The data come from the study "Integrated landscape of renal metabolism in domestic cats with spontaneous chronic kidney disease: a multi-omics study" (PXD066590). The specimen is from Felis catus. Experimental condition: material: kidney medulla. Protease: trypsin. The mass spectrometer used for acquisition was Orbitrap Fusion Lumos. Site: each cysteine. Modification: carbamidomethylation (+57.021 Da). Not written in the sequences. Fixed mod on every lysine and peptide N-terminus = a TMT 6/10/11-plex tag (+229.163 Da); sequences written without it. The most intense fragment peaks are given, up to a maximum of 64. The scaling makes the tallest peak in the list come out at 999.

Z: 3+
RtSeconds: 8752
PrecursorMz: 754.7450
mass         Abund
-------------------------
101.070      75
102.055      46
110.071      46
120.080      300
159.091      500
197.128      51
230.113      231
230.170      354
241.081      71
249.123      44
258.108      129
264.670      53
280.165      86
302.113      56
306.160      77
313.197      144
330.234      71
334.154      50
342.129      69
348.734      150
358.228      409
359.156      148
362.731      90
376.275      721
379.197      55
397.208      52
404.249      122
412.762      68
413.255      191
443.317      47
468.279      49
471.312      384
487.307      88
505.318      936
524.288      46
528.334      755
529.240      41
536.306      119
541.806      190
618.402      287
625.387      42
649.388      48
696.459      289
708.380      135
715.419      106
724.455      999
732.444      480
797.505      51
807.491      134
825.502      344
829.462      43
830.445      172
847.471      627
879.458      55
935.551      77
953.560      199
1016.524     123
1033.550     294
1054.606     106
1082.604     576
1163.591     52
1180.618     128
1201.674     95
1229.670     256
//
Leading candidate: QIGPVTQEFWDNLEK (fair) or QLGPVTQEFWDNLEK (speculative)
I/L variants: identical fragment masses.
Precursor neutral mass: 2261.213 Da
Peak labels, taking the likeliest candidate:
376.275: y1
505.318: y2
618.402: y3
732.444: y4
847.471: y5
1033.550: y6
1180.618: y7
358.228: b1
471.312: b2
528.334: b3
625.387: b4
724.455: b5
825.502: b6
953.560: b7
1082.604: b8
1229.670: b9
487.307: y2-H2O
715.419: y4-NH3
829.462: y5-H2O
830.445: y5-NH3
1016.524: y6-NH3
1163.591: y7-NH3
807.491: b6-H2O
935.551: b7-H2O
330.234: a1
443.317: a2
696.459: a5
797.505: a6
1054.606: a8
1201.674: a9
197.128: int. PV
230.113: int. TQ
258.108: int. QE
302.113: int. WD
306.160: int. FW-CO
334.154: int. FW
359.156: int. TQE
529.240: int. WDNL
101.070: imm(Q)
102.055: imm(E)
120.080: imm(F)
159.091: imm(W)
230.170: cleaved tag